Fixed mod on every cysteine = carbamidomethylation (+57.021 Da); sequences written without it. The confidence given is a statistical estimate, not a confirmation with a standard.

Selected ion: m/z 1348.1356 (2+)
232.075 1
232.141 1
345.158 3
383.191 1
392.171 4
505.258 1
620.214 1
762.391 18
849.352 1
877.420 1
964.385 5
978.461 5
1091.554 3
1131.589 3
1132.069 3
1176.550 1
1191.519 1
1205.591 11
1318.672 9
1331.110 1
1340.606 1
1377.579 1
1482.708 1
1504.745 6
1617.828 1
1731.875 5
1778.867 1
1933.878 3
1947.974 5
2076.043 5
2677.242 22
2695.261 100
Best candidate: CALCDKTDNLWLNLTDGSILCGR 0.99
Formula: C112H183N33O38S3
Calculated mass: 2694.2564 Da
Species: Nematostella vectensis
Peaks accounted for:
  232.075 b2
  232.141 y2
  345.158 b3
  392.171 y3
  505.258 y4
  620.214 b5
  762.391 y7
  849.352 b7
  877.420 y8
  964.385 b8
  978.461 y9
  1091.554 y10
  1191.519 b10
  1205.591 y11
  1318.672 y12
  1377.579 b11
  1504.745 y13
  1617.828 y14
  1731.875 y15
  1933.878 b16
  1947.974 y17
  2076.043 y18
  2695.261 p

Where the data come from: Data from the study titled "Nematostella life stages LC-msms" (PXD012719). The sample is from Nematostella vectensis. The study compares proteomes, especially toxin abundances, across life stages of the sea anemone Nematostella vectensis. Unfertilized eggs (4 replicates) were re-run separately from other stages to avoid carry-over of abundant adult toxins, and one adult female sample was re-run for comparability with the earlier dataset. Enzyme used for proteolysis: trypsin. Mass spectrometer used: Q Exactive. The peak lists were processed by MaxQuant, which moves fragments of known charge to their 1+ m/z.